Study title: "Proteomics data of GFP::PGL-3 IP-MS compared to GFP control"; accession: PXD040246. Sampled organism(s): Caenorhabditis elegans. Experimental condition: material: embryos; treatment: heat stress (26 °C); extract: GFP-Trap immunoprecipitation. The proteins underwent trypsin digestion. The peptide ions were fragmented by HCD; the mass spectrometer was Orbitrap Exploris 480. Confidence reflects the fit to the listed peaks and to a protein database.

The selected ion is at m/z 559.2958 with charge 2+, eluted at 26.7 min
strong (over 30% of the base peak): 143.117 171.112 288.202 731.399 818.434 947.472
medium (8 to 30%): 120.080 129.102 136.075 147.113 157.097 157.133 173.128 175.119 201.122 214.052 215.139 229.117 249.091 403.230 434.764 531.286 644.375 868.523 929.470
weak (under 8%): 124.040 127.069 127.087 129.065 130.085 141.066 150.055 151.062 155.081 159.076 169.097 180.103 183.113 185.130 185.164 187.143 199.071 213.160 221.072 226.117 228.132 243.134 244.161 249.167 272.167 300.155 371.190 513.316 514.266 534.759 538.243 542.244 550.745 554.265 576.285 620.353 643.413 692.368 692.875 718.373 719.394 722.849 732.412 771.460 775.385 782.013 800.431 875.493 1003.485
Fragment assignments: 175.119 y1, 288.202 y2, 403.230 y3, 531.286 y4, 644.375 y5, 731.399 y6, 818.434 y7, 947.472 y8, 171.112 b2, 300.155 b3, 514.266 y4-NH3, 800.431 y7-H2O, 929.470 y8-H2O, 143.117 a2, 173.128 SI-CO internal, 183.113 SI-H2O internal, 201.122 SI internal, 229.117 VE internal
Call: AVESSIQDLR
Reliability: 0.99
Modified residues: none
Elemental formula: C46H80N14O18
Mass error: -0.4 ppm
Matched intensity: 58%
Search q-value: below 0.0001
From protein: MeDiaTor (mdt-27, Q22550)
Position in protein: 197-206